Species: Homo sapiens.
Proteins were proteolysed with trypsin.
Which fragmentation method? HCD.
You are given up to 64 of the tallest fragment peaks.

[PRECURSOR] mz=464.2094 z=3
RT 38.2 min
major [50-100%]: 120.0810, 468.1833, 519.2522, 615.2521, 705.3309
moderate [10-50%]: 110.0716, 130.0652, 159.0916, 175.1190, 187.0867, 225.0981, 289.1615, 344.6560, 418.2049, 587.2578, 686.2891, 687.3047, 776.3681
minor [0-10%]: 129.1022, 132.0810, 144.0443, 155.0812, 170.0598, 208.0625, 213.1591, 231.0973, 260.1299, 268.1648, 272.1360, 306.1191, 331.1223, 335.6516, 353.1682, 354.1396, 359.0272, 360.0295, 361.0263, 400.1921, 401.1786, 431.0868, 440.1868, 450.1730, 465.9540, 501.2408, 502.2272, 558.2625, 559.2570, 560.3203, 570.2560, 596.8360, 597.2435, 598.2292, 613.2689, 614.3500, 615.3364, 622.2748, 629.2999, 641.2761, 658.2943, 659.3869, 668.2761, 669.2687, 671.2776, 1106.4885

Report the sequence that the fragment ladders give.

At charge 3+, a precursor m/z of 464.2094 gives a neutral mass of 1389.606 Da.

Starting from water plus a proton (19.018), the y series reads from the C-terminus:
y1 175.1190: +156.1012 = R
y2 289.1615: +114.0425 = N
y3 418.2049: +129.0434 = E
y4 519.2522: +101.0473 = T
y5 705.3309: +186.0787 = W
y6 776.3681: +71.0372 = A
Step from the last y ion to MH+: 614.25 = unidentified residues

Stepping through the b ions from the N-terminus, beginning from a proton (1.007):
b2 225.0981: +224.0908 = tentatively H + S, order unknown
b3 354.1396: +129.0415 = E
b4 468.1833: +114.0437 = N
b5 615.2521: +147.0688 = F
b6 686.2891: +71.0370 = A

Reading, N- to C-terminus: {224.0908}ENFAWTENR (unresolved stretches are given as masses).

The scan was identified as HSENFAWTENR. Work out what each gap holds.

224.0908: HS, 224.091 by calculation
Total: 1389.606 Da calculated, 1389.606 Da from the precursor.

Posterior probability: 99%
Fragment assignments:
175.1190 → y1 +R
289.1615 → y2 +N
418.2049 → y3 +E
519.2522 → y4 +T
260.1299 → y4++
705.3309 → y5 +W
353.1682 → y5++
776.3681 → y6 +A
225.0981 → b2 +HS
354.1396 → b3 +E
468.1833 → b4 +N
615.2521 → b5 +F
686.2891 → b6 +A
272.1360 → y2-NH3
400.1921 → y3-H2O
401.1786 → y3-NH3
501.2408 → y4-H2O
502.2272 → y4-NH3
344.6560 → y5-NH3++
450.1730 → b4-H2O
597.2435 → b5-H2O
598.2292 → b5-NH3
668.2761 → b6-H2O
669.2687 → b6-NH3
440.1868 → a4
587.2578 → a5
658.2943 → a6
231.0973 → internal-TE
331.1223 → internal-SEN
110.0716 → immonium H
120.0810 → immonium F
159.0916 → immonium W